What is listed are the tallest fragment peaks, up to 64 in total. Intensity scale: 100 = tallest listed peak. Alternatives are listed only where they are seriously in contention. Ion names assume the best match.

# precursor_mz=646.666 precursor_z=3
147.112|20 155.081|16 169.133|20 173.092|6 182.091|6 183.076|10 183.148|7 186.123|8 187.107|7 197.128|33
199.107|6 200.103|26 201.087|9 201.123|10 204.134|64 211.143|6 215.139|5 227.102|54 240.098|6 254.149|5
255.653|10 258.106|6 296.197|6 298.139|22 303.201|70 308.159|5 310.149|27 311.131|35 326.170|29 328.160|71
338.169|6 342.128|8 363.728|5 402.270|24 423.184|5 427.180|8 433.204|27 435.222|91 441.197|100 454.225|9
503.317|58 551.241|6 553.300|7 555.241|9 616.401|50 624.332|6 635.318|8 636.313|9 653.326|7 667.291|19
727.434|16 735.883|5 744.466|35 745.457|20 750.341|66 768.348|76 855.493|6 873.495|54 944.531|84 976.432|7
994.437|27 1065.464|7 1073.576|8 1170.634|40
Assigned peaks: 147.112 is y1+, 204.134 is y2+, 303.201 is y3+, 402.270 is y4+, 503.317 is y5+, 616.401 is y6+, 744.466 is y7+, 873.495 is y8+, 944.531 is y9+, 1073.576 is y10+, 1170.634 is y11+, 200.103 is b2+, 328.160 is b3+, 653.326 is b6+, 768.348 is b7+, 994.437 is b9+, 186.123 is y2-H2O+, 187.107 is y2-NH3+, 727.434 is y7-NH3+, 363.728 is y7-H2O++, 855.493 is y8-H2O+, 182.091 is b2-H2O+, 183.076 is b2-NH3+, 310.149 is b3-H2O+, 311.131 is b3-NH3+, 635.318 is b6-H2O+, 750.341 is b7-H2O+, 976.432 is b9-H2O+, 173.092 is internal-EA-CO, 183.148 is internal-PL-CO, 197.128 is internal-LT-H2O, 199.107 is internal-PE-CO, 201.087 is internal-EA, 201.123 is internal-TV, 211.143 is internal-PL, 215.139 is internal-LT, 227.102 is internal-PE, 240.098 is internal-EQ-H2O, 258.106 is internal-EQ, 298.139 is internal-PEA, 326.170 is internal-PLD, 342.128 is internal-DPE, 427.180 is internal-PEAE, 441.197 is internal-PLDD, 454.225 is internal-QPLD, 555.241 is internal-PEAEQ, 667.291 is internal-PLDDPE
Peptide call: QAQPLDDPEAEQLTVVGK
Certainty: 0.99
Explained intensity: 83% | Bonds covered: 14 of 17 | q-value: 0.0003 | Organism: Homo sapiens | Measured neutral mass: 1936.976 Da | Residues the ladder does not order: Q1-A2, P4-D6

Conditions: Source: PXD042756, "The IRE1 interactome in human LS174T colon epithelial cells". Organism of origin: Homo sapiens. Sample details: strain: LS174T; material: colon epithelial cell line. The enzyme used for digestion was trypsin. Instrument used: Q Exactive. Peaks come from MaxQuant's processed lists, in which most multiply charged fragments are given as 1+.